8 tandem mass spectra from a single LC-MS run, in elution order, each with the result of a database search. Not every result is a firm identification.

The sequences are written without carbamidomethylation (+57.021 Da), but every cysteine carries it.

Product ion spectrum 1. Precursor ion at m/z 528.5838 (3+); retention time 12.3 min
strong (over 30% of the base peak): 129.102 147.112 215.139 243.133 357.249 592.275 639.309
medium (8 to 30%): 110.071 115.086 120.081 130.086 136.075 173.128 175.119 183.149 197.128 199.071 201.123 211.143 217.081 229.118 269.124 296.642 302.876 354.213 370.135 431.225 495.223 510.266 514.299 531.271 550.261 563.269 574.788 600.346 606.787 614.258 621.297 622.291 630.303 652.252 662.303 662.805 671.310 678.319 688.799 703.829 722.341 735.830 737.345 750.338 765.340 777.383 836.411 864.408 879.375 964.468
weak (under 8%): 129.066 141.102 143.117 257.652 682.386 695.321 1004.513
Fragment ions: no assignments
Rank 1: unidentified

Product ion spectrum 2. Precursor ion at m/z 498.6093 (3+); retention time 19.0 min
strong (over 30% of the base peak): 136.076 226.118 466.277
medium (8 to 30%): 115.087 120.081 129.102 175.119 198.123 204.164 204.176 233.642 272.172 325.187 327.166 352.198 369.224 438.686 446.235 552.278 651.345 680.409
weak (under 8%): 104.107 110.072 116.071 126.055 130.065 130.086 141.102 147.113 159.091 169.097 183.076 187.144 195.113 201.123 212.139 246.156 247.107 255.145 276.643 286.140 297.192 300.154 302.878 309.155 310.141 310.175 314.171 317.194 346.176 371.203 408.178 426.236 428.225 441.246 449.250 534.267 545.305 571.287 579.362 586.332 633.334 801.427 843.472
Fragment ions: 175.12 [y(1) +R], 272.17 [y(2) +P], 369.22 [y(3) +P], 466.28 [y(4) +P], 233.64 [y(4) 2+], 579.36 [y(5) +I], 680.41 [y(6) +T], 843.47 [y(7) +Y], 226.12 [b(2) +(+26.02)-AQ], 327.17 [b(3) +T], 552.28 [b(5) +PQ], 651.35 [b(6) +V], 255.15 [y(2)-NH3], 352.20 [y(3)-NH3], 449.25 [y(4)-NH3], 309.16 [b(3)-H2O], 310.14 [b(3)-NH3], 534.27 [b(5)-H2O], 633.33 [b(6)-H2O], 198.12 [a(2)], 195.11 [PP internal], 325.19 [PQV internal], 426.24 [TPQV internal], 136.08 [immonium Y]
Rank 1: (+26.02)-AQTPQVYTIPPPR [0.85]
Calculated mass: 1492.8038 Da | Bond coverage: 10 of 12 | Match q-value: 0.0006

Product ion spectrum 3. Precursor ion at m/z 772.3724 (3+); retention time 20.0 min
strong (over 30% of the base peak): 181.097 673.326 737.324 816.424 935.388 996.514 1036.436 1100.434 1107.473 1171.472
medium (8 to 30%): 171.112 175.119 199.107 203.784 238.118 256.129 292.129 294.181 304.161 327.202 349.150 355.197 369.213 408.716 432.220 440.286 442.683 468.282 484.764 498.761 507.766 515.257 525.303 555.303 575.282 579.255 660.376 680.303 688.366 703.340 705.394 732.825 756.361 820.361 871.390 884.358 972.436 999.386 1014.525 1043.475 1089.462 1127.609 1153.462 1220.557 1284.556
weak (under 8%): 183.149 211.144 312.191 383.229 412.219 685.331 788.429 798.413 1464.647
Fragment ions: 175.12 [y(1) +R], 1043.48 [b(8)]
Rank 1: YNYKNVNM(+15.99)WNKNIPEASGR with an M+1 precursor [0.25] or TPKMPDKSPEPVDTTSETQAR [0.05]
The fragments do not clearly separate these candidates.

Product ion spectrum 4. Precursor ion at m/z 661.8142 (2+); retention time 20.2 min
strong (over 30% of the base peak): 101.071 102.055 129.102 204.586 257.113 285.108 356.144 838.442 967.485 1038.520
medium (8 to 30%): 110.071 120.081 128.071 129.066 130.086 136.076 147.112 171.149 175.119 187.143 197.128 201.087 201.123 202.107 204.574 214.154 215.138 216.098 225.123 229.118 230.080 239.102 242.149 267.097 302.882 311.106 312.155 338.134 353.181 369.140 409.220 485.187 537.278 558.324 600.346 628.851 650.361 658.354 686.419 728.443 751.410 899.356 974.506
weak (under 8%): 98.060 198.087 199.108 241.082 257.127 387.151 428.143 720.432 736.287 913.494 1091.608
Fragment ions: 175.12 [y(1) +R], 409.22 [y(3) +SF], 537.28 [y(4) +Q], 650.36 [y(5) +L], 751.41 [y(6) +T], 838.44 [y(7) +S], 967.49 [y(8) +E], 1038.52 [y(9) +A], 285.11 [b(2) +(+26.02)-EE], 356.14 [b(3) +A], 485.19 [b(4) +E], 267.10 [b(2)-H2O], 338.13 [b(3)-H2O], 128.07 [a(1)], 257.11 [a(2)], 187.14 [TL-CO internal], 197.13 [TL-H2O internal], 198.09 [QS-H2O internal], 201.09 [EA internal], 214.15 [LQ-CO internal], 215.14 [TL internal], 216.10 [QS internal], 242.15 [LQ internal], 101.07 [immonium Q], 102.06 [immonium E], 120.08 [immonium F]
Rank 1: (+26.02)-EEAESTLQSFR [0.80]

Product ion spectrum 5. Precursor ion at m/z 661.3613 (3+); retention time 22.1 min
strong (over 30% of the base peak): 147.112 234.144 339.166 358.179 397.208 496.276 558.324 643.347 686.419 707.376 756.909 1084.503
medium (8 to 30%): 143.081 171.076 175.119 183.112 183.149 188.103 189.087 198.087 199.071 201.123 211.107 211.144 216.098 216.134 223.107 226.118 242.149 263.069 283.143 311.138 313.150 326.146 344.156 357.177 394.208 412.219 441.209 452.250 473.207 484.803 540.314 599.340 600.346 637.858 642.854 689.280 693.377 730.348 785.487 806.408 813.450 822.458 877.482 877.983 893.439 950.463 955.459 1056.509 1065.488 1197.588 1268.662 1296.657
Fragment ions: no assignments
Rank 1: no reliable match

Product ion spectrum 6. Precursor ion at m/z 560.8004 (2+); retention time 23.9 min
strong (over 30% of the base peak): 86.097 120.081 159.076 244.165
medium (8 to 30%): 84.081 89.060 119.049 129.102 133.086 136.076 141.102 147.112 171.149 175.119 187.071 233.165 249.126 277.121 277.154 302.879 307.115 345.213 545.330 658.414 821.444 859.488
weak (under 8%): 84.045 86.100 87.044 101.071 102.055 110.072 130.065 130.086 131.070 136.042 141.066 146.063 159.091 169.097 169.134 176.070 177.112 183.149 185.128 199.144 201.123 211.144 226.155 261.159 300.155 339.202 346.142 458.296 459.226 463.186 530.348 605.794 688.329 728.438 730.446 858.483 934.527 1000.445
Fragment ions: 147.11 [y(1) +K], 244.17 [y(2) +P], 345.21 [y(3) +T], 458.30 [y(4) +L], 545.33 [y(5) +S], 658.41 [y(6) +I], 821.44 [y(7) +M(+31.99)], 934.53 [y(8) +L], 187.07 [b(2) +DA], 300.16 [b(3) +L], 463.19 [b(4) +M(+31.99)], 129.10 [y(1)-H2O], 130.09 [y(1)-NH3], 226.16 [y(2)-H2O], 159.08 [a(2)], 185.13 [AL internal], 201.12 [IS internal], 249.13 [LM(+31.99)-CO internal], 277.12 [LM(+31.99) internal], 84.08 [immonium K-NH3], 86.10 [immonium L/I]
Rank 1: DALM(+31.99)ISLTPK [0.90]
Elemental formula: C48H85N11O17S | Calculated mass: 1119.5846 Da | Bond coverage: 8 of 9 | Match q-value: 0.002

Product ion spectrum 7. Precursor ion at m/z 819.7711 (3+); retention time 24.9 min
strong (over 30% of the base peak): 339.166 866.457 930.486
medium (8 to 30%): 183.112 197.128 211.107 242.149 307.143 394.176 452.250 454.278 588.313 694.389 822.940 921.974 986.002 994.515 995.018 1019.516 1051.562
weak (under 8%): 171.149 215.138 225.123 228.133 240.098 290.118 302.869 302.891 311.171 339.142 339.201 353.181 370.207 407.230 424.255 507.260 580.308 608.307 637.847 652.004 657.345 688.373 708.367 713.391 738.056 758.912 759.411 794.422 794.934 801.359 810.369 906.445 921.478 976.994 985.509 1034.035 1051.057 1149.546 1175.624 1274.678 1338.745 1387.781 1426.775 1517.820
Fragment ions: 307.14 [y(2) +CK], 394.18 [y(3) +S], 507.26 [y(4) +L], 608.31 [y(5) +T], 1019.52 [y(10)], 1175.62 [y(11) +R], 588.31 [y(11) 2+], 1274.68 [y(12) +V], 637.85 [y(12) 2+], 1387.78 [y(13) +L], 694.39 [y(13) 2+], 758.91 [y(14) 2+ +E], 822.94 [y(16) 2+ +GA], 866.46 [y(17) 2+ +S], 930.49 [y(18) 2+ +Q], 994.52 [y(19) 2+ +Q], 1051.06 [y(20) 2+ +L], 228.13 [b(2) +QV], 290.12 [y(2)-NH3], 921.48 [y(18)-H2O 2+], 921.97 [y(18)-NH3 2+], 985.51 [y(19)-H2O 2+], 986.00 [y(19)-NH3 2+], 211.11 [b(2)-NH3], 339.17 [b(3)-NH3], 452.25 [b(4)-NH3], 580.31 [b(5)-NH3], 708.37 [b(6)-NH3], 1517.82 [b(14)-NH3], 759.41 [b(14)-NH3 2+], 197.13 [TL-H2O internal], 215.14 [TL internal], 242.15 [QL internal], 370.21 [QLQ internal], 995.02 [y(19) 2+ 13C], 1051.56 [y(20) 2+ 13C]
Rank 1: QVQLQQSGAELVRPGASVTLSCK with an M+1 precursor [0.98]
Elemental formula: C103H178N32O35S | Calculated mass: 2455.2853 Da | Bond coverage: 15 of 22 | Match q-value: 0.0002

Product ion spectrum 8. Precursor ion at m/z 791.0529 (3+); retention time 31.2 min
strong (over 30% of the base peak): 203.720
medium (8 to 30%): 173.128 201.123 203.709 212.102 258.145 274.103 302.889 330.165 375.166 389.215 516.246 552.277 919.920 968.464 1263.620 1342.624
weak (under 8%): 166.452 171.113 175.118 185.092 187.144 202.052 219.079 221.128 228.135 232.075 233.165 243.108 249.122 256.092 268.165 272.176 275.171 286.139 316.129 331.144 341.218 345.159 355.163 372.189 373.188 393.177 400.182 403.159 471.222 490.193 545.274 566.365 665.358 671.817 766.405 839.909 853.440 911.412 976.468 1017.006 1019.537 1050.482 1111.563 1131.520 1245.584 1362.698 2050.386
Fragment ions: 275.17 [y(2) +QK], 389.22 [y(3) +N], 552.28 [y(4) +Y], 665.36 [y(5) +I], 766.41 [y(6) +T], 853.44 [y(7) +S], 968.46 [y(8) +D], 1131.52 [y(9) +Y], 1245.58 [y(10) +N], 1342.62 [y(11) +P], 671.82 [y(11) 2+], 201.12 [b(2) +SL], 330.17 [b(3) +E], 516.25 [b(4) +W], 258.15 [y(2)-NH3], 372.19 [y(3)-NH3], 173.13 [a(2)], 375.17 [PNY internal], 490.19 [PNYD internal]
Rank 1: SLEWIGNINPNYDSTIYNQK with an M+2 precursor [0.90]
Elemental formula: C106H157N27O35 | Calculated mass: 2368.1335 Da | Bond coverage: 13 of 19 | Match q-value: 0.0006

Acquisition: Organism(s): Mus musculus. Experimental condition: treatment: IgG control pull-down. The proteins had been digested by trypsin. Spectra from Q Exactive, fragmentation method HCD.